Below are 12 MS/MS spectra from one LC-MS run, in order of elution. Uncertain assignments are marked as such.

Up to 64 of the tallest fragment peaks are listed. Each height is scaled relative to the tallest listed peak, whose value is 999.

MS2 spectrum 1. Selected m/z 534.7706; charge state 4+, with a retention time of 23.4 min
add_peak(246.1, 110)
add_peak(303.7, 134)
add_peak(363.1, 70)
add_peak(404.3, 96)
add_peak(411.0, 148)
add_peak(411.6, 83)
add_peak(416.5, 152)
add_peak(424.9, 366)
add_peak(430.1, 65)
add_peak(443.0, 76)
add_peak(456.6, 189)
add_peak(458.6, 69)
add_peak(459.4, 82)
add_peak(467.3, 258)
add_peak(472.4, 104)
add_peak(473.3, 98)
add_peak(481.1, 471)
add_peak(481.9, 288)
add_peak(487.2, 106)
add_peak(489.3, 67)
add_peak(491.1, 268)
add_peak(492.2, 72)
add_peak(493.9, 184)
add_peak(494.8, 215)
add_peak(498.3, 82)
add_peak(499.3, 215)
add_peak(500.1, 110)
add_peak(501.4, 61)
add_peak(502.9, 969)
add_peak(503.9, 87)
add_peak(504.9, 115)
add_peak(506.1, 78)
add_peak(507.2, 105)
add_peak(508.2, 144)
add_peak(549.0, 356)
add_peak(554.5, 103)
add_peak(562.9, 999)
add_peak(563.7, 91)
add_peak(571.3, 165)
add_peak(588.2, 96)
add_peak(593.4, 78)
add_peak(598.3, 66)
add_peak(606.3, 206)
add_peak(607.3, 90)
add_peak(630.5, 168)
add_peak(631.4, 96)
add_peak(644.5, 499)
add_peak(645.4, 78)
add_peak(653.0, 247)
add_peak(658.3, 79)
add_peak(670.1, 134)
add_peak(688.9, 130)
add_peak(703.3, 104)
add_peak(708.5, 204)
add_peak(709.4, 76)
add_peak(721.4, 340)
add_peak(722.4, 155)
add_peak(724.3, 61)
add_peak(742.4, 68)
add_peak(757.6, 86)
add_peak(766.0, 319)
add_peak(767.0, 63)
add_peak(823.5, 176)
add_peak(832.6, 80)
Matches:
1. RLQH[+57.0215]QQLYYQDDSTRK	low, 45%
2. [+57.0215]-RLQHQQLYYQDDSTRK	very low, 25%
Peak identities (first sequence): 404.3 y(3); 424.9 b(6)^2+; 481.1 b(7)^2+; 562.9 b(8)^2+; 606.3 y(5); 607.3 y(5) iso1; 644.5 b(9)^2+; 703.3 y(6)-H2O or b(5)-NH3; 708.5 b(10)^2+; 721.4 y(6); 722.4 y(6) iso1; 766.0 b(11)^2+; 823.5 b(12)^2+

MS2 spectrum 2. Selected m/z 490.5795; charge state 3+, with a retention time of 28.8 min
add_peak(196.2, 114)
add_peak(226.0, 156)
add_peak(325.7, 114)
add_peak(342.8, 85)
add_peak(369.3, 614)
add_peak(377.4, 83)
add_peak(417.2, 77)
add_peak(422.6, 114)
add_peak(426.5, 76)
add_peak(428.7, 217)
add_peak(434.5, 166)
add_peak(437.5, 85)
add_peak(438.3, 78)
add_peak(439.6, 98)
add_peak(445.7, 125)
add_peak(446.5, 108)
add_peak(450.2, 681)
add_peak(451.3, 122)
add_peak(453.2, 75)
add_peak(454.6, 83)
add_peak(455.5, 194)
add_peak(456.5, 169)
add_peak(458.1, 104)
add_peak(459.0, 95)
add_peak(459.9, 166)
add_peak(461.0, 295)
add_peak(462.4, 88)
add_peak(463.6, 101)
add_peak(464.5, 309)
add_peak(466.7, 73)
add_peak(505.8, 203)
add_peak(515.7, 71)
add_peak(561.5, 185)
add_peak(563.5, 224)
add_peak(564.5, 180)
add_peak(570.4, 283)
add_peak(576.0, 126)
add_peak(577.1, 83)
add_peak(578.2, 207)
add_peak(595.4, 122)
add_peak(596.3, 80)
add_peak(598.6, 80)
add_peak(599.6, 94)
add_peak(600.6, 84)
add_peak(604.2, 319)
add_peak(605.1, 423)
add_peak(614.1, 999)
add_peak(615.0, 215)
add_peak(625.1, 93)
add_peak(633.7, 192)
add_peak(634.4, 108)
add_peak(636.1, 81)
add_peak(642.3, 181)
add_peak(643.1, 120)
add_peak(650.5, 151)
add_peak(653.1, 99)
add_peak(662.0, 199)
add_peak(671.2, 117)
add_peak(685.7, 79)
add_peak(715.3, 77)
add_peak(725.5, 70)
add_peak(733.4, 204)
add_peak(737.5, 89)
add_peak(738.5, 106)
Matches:
1. [+27.9949]-SKSETGDSSIFRK	high, 85%
Modifications: formylation on the N-terminus
Formula: C61H100N18O24
Peak identities: 369.3 y(6)^2+; 450.2 y(3); 451.3 y(3) iso1; 454.6 b(9)^2+; 455.5 y(8)^2+; 561.5 b(5) or y(10)-H2O^2+; 563.5 y(4); 570.4 y(10)^2+; 605.1 y(11)-H2O^2+; 614.1 y(11)^2+; 650.5 y(5); 715.3 b(7)-H2O; 733.4 b(7); 737.5 y(6)

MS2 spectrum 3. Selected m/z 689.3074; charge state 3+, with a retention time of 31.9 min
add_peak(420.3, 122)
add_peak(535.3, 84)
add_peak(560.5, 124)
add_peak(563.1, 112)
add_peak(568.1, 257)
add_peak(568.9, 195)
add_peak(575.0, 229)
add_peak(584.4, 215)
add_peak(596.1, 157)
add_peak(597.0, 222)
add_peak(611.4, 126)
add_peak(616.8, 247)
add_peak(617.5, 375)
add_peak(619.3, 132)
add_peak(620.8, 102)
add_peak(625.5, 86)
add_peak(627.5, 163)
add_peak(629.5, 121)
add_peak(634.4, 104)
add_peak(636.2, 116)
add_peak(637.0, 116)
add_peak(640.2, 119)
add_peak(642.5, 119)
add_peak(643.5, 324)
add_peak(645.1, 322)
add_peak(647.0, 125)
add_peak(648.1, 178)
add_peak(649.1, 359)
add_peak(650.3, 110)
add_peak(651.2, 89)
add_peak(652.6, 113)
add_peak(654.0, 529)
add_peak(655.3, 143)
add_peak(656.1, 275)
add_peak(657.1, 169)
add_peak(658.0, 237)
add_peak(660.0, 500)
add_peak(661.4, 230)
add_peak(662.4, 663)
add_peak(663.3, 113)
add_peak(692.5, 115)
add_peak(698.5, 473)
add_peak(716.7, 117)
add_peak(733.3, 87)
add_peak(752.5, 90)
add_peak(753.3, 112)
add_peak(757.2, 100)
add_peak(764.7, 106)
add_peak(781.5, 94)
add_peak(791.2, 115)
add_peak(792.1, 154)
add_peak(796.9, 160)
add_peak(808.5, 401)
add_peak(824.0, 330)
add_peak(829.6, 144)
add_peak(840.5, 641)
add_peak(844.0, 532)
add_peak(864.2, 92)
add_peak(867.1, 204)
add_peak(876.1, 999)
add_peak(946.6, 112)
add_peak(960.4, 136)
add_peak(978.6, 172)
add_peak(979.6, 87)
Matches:
1. [+27.9949]-STVASC[+57.0215]M[+15.9949]HRQETVDC[+57.0215]LK	low, 60%
2. S[+27.9949]TVASC[+57.0215]M[+15.9949]HRQETVDC[+57.0215]LK	very low, 15%
3. ST[+27.9949]VASC[+57.0215]M[+15.9949]HRQETVDC[+57.0215]LK	very low, 10%
Peak identities (first sequence): 420.3 y(3); 535.3 y(4); 575.0 y(9)^2+; 617.5 y(15)^3+; 634.4 y(5) or b(6); 643.5 y(10)^2+; 716.7 b(12)^2+ or y(11)^2+; 796.9 y(12)^2+; 824.0 b(14)^2+; 840.5 y(13)^2+; 876.1 y(14)^2+; 960.4 b(16)^2+

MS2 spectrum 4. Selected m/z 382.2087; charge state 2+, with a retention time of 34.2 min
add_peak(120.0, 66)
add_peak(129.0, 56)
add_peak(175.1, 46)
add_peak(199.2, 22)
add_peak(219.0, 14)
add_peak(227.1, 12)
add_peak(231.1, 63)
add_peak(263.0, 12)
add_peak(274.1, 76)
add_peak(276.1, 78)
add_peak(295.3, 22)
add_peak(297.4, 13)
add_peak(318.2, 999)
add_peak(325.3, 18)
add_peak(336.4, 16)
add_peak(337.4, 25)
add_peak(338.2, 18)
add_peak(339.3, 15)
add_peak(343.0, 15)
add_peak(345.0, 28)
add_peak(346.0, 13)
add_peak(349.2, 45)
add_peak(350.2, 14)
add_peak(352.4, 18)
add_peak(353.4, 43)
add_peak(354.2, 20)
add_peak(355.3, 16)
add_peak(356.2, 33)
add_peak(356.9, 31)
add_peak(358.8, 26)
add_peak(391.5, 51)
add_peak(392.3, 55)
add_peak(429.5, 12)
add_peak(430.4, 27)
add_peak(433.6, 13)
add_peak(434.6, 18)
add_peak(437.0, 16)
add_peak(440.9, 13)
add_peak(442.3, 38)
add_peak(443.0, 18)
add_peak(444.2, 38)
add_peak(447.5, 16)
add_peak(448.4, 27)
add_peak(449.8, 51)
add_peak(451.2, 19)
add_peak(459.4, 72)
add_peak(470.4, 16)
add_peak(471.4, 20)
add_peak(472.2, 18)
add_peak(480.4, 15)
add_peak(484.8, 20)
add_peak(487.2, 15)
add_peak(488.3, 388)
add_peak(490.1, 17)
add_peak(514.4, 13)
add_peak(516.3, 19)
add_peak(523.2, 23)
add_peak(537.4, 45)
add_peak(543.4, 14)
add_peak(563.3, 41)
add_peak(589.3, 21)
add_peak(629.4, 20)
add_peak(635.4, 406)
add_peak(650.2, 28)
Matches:
1. GAFS[+27.9949]VVR	high, 90%
Modifications: formylation on S4
Formula: C34H54N10O10
Peak identities: 120.0 F immonium; 129.0 b(2); 175.1 y(1); 274.1 y(2); 276.1 b(3); 318.2 y(5)^2+; 356.2 y(3)-NH3; 488.3 y(4); 589.3 b(6); 635.4 y(5)

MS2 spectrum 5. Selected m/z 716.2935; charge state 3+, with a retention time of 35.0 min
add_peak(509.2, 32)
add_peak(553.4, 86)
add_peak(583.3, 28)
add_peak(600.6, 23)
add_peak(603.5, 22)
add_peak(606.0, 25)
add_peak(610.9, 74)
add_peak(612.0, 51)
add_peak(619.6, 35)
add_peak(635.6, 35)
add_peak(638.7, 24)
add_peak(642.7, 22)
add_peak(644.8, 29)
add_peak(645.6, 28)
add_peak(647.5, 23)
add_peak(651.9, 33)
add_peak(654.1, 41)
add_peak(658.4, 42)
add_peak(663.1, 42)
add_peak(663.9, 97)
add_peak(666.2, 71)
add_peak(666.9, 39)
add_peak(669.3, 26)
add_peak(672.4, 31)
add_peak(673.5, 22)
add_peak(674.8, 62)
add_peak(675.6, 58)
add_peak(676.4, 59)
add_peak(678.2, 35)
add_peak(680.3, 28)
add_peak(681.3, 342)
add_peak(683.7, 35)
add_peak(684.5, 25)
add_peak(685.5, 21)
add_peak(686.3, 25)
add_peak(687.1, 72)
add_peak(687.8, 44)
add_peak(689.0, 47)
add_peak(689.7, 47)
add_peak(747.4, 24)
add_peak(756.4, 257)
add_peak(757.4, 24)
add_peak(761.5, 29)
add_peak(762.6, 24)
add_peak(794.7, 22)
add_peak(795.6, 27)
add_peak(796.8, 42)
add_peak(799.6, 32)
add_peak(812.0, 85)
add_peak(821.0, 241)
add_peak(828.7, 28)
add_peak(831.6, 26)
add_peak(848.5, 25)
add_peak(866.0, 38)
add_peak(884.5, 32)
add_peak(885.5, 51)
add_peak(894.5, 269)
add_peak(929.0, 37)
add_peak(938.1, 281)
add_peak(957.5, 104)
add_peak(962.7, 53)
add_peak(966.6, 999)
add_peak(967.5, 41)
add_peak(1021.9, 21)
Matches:
1. SQGSFEYQDTQDH[+57.0215]DYGGR	very low, 35%
2. SQGSFEYQDTQDHD[+57.0215]YGGR	very low, 20%
3. SQGSFEYQDTQD[+57.0215]HDYGGR	very low, 10%
Peak identities (first sequence): 553.4 y(9)^2+; 756.4 y(12)^2+; 812.0 y(13)-H2O^2+; 821.0 y(13)^2+; 894.5 y(14)^2+; 938.1 y(15)^2+; 957.5 y(16)-H2O^2+; 966.6 y(16)^2+

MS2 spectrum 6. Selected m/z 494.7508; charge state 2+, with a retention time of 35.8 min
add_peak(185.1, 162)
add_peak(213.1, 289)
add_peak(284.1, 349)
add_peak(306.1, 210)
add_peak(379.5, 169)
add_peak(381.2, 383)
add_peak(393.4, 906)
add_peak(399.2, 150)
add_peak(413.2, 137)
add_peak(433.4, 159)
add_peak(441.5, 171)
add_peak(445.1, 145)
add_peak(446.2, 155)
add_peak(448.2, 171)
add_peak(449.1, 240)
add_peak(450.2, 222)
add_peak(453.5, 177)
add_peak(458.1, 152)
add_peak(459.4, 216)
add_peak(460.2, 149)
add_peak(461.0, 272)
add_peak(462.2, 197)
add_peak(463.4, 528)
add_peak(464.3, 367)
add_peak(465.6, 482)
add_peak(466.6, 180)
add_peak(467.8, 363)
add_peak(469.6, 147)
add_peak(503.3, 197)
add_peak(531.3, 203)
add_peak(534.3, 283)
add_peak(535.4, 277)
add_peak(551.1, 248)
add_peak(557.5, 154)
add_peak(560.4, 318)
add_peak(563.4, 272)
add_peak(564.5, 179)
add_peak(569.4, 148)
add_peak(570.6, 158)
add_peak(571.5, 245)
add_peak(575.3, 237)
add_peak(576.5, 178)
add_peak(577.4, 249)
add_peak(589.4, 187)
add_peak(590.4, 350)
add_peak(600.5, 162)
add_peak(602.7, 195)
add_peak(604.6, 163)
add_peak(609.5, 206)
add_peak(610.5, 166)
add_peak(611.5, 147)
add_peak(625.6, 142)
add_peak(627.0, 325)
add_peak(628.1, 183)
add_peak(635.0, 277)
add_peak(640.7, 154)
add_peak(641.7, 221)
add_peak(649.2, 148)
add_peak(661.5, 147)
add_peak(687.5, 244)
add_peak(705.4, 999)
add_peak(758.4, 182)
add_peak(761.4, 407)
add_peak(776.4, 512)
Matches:
1. [+27.9949]-ALADSGGIEK	moderate, 75%
Peak identities: 185.1 a(2); 213.1 b(2); 284.1 b(3); 381.2 b(4)-H2O; 399.2 b(4); 446.2 y(4); 503.3 y(5); 590.4 y(6); 705.4 y(7); 758.4 y(8)-H2O; 776.4 y(8)

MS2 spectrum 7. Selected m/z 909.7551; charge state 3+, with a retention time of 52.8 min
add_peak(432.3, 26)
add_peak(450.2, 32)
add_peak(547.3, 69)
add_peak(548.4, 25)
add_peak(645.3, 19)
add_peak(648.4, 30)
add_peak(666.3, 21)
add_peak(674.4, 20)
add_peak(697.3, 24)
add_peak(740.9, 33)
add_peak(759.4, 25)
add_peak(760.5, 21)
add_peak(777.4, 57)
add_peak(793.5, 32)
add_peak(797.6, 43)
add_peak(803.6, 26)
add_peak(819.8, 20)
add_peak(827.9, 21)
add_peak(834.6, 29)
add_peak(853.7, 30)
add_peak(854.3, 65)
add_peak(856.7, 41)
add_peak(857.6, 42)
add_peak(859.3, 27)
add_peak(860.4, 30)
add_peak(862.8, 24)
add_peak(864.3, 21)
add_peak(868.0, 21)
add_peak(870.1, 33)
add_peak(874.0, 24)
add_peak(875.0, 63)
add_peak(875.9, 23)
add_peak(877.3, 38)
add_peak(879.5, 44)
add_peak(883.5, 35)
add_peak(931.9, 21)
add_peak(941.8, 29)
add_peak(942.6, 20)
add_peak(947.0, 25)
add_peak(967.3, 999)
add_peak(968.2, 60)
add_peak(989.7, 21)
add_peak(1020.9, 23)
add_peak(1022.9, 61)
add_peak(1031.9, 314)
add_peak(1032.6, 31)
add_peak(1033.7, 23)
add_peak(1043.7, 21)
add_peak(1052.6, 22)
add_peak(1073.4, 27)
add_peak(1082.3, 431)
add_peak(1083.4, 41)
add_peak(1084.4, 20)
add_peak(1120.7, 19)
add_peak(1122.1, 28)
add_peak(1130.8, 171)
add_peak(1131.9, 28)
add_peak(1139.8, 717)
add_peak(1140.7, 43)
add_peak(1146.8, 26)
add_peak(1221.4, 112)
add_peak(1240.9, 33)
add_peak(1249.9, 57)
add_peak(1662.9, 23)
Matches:
1. [+27.9949]-NSGYDTEPEIIEETNVDRVHEPR	very low, 35%
Peak identities: 450.2 b(4); 547.3 b(5)-H2O; 548.4 b(5)-H2O iso1; 666.3 b(6); 740.9 y(12)^2+; 793.5 y(6); 797.6 y(13)^2+; 967.3 y(16)^2+; 1031.9 y(17)^2+; 1082.3 y(18)^2+; 1130.8 y(19)-H2O^2+; 1139.8 y(19)^2+; 1221.4 y(20)^2+

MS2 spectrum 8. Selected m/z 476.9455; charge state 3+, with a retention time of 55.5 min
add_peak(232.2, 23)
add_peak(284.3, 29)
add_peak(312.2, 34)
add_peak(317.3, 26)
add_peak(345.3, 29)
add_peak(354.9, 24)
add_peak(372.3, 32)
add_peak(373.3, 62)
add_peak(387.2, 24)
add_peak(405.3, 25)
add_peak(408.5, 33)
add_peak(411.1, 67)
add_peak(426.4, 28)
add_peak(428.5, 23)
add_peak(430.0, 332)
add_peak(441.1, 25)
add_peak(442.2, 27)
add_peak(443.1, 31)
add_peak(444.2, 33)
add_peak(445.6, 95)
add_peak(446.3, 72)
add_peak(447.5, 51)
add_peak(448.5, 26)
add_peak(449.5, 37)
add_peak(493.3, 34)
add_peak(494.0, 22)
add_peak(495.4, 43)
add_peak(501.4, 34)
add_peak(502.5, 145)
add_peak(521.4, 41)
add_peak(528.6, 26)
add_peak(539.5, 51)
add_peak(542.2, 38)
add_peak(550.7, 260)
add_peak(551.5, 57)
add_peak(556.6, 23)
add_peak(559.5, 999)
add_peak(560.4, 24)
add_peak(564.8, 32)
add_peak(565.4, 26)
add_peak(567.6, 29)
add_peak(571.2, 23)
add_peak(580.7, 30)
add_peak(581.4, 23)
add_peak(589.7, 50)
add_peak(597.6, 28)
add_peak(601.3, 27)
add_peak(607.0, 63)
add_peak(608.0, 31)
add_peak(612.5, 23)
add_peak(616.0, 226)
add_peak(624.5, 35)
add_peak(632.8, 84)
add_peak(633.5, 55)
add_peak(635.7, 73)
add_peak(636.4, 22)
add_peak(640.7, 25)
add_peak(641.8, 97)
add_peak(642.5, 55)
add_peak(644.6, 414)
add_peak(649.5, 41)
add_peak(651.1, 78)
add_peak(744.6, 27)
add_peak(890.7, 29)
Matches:
1. [+27.9949]-IGLNLFNKKPEK	high, 85%
Modifications: formylation on the N-terminus
Formula: C66H109N17O18
Peak identities: 312.2 b(3); 426.4 b(4); 430.0 y(11)^3+; 445.6 y(7)^2+; 501.4 y(4); 502.5 y(8)^2+; 539.5 b(5); 550.7 y(9)-H2O^2+ or y(9)-NH3^2+; 559.5 y(9)^2+; 616.0 y(10)^2+; 632.8 b(11)-H2O^2+; 641.8 b(11)^2+; 644.6 y(11)^2+; 890.7 y(7)

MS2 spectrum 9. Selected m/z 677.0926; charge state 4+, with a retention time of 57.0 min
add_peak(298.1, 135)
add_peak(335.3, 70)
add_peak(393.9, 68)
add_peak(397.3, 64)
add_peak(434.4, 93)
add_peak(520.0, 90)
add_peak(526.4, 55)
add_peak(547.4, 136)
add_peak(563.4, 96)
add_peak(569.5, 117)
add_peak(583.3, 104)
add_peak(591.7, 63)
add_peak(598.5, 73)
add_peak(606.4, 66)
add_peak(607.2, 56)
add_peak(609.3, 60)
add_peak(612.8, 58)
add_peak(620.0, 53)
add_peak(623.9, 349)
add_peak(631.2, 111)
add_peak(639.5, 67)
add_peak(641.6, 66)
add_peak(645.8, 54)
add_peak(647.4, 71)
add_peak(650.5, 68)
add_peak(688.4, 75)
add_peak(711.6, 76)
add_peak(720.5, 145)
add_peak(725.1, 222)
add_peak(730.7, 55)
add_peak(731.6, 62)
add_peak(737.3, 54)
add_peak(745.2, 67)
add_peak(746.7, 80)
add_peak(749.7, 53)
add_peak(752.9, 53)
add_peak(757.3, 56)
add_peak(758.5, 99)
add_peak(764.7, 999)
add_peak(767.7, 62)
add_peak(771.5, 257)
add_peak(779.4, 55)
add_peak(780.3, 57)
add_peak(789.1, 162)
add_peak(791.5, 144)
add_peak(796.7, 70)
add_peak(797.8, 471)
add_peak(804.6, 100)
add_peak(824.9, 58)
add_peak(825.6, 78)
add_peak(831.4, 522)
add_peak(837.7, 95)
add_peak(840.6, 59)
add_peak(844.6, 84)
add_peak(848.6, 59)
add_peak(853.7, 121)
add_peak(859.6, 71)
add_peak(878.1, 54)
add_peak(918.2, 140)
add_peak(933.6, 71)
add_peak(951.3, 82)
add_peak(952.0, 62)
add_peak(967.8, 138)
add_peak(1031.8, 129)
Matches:
1. [+27.9949]-SVTVTQKVEEHEETFEEKLVSTK	low, 60%
2. S[+27.9949]VTVTQKVEEHEETFEEKLVSTK	very low, 15%
3. SVT[+27.9949]VTQKVEEHEETFEEKLVSTK	very low, 10%
Peak identities (first sequence): 298.1 b(3)-H2O; 335.3 y(3); 397.3 b(4)-H2O; 434.4 y(4); 547.4 y(5); 569.5 y(14)^3+; 720.5 y(12)^2+ or b(18)^3+; 758.5 b(19)^3+ or y(19)-H2O^3+; 764.7 y(19)^3+; 789.1 y(13)^2+; 797.8 y(20)^3+; 804.6 y(7); 831.4 y(21)^3+; 844.6 y(14)-H2O^2+; 853.7 y(14)^2+; 918.2 y(15)^2+; 933.6 y(8); 951.3 b(16)^2+; 967.8 y(16)^2+; 1031.8 y(17)^2+

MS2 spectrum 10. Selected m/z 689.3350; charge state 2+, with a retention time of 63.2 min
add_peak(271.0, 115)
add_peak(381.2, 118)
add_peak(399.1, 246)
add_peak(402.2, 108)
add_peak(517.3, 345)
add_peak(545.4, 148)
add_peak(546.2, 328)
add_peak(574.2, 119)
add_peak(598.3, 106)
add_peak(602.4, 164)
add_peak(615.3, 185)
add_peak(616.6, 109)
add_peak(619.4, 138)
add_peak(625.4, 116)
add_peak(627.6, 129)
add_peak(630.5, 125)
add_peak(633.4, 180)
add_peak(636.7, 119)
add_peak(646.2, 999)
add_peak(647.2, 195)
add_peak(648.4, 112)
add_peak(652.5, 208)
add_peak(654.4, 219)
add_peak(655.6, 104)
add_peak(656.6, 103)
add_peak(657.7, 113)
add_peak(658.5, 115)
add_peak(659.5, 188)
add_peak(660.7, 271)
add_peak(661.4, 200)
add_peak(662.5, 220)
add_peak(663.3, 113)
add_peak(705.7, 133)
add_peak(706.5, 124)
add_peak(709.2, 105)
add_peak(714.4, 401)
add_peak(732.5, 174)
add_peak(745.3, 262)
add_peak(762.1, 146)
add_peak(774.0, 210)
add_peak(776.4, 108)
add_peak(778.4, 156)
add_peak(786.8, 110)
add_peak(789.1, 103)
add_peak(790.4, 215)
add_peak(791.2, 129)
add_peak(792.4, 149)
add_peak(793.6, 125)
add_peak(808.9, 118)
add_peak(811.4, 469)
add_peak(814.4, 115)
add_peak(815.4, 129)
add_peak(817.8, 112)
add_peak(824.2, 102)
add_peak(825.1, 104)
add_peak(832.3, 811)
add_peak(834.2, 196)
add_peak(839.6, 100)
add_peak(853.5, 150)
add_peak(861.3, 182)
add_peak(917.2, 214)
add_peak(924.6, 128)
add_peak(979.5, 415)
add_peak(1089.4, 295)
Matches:
1. [+27.9949]-ELQFSVEDINR	high, 90%
Modifications: formylation on the N-terminus
Formula: C59H92N16O22
Peak identities: 271.0 b(2); 381.2 b(3)-H2O; 399.1 b(3); 402.2 y(3); 517.3 y(4); 546.2 b(4); 615.3 b(5)-H2O; 646.2 y(5); 647.2 y(5) iso1; 745.3 y(6); 832.3 y(7); 861.3 b(7); 979.5 y(8); 1089.4 b(9)

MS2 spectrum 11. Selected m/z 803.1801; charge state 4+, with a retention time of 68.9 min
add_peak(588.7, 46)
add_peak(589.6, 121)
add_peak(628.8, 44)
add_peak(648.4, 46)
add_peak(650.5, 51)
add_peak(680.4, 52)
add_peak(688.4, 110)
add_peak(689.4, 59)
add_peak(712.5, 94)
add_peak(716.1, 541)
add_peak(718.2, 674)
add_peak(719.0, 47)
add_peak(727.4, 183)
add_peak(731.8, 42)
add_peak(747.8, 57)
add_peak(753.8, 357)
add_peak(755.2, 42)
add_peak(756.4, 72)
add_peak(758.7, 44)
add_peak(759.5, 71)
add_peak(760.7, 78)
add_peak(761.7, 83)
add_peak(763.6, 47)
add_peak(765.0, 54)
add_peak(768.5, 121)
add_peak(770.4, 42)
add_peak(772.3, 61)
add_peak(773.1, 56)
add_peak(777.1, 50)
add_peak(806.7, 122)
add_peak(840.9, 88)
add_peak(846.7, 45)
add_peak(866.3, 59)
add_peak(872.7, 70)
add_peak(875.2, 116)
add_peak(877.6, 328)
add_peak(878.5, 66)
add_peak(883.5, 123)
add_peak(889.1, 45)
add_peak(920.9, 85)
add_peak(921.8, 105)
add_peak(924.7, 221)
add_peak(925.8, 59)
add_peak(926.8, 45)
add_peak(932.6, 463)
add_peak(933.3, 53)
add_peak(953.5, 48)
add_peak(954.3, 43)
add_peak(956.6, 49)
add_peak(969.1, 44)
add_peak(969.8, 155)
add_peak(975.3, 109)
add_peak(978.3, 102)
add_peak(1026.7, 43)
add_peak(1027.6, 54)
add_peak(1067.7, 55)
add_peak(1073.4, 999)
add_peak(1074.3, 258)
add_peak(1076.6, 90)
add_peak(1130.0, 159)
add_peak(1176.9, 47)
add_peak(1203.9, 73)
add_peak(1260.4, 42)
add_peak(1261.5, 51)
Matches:
1. TSVQFQNFLPTVVHPGDLQTQLAVQTK[+57.0215]R	very low, 35%
Peak identities: 589.6 y(4); 688.4 y(5); 689.4 y(5) iso1; 716.1 y(19)^3+; 753.8 y(20)^3+; 759.5 y(6); 806.7 y(14)^2+; 840.9 y(22)^3+; 875.2 y(15)^2+; 883.5 y(23)^3+; 924.7 y(16)^2+; 932.6 y(24)^3+; 1073.4 y(19)^2+; 1130.0 y(20)^2+; 1260.4 y(22)^2+

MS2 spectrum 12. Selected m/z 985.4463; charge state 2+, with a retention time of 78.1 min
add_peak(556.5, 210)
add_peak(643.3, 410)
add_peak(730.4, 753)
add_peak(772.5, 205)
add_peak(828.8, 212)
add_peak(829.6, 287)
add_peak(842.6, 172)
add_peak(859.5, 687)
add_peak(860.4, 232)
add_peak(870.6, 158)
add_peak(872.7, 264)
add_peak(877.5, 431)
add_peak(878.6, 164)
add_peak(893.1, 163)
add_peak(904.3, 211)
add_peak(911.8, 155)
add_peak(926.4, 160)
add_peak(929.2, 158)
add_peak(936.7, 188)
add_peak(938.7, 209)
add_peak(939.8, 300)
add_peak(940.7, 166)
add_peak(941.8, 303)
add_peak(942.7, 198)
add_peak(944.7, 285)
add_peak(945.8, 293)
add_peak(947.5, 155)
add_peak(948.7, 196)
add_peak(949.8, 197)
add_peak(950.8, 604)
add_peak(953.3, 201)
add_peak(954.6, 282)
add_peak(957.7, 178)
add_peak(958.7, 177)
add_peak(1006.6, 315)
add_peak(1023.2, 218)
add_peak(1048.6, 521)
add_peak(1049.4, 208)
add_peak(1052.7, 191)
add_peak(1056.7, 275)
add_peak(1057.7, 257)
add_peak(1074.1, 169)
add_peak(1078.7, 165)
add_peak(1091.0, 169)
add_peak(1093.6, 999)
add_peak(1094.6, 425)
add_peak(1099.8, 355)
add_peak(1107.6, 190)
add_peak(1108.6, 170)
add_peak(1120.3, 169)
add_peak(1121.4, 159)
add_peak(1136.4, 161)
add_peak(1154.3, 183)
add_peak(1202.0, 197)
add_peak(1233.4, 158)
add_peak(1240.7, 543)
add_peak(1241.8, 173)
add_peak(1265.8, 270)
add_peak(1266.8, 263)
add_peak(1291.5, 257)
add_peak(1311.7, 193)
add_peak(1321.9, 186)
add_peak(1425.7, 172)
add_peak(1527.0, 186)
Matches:
1. [+27.9949]-SQSLTNAFSFSESSFFR	low, 55%
2. SQS[+27.9949]LTNAFSFSESSFFR	very low, 15%
3. S[+27.9949]QSLTNAFSFSESSFFR	very low, 5%
Peak identities (first sequence): 556.5 y(4); 643.3 y(5); 730.4 b(7); 772.5 y(6); 859.5 y(7); 877.5 b(8); 878.6 b(8) iso1; 947.5 b(9)-NH3; 1006.6 y(8); 1093.6 y(9); 1094.6 y(9) iso1; 1240.7 y(10); 1241.8 y(10) iso1; 1311.7 y(11); 1425.7 y(12)

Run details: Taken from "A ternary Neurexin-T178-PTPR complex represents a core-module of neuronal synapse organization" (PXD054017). Species listed for the study: Mus musculus and Rattus norvegicus. The sample: material: brain membrane fraction; treatment: affinity purification with anti-RTN4R; method: Orbitrap Elite, CID top10. Digestion: trypsin. Fragment tolerance: 0.5 m/z.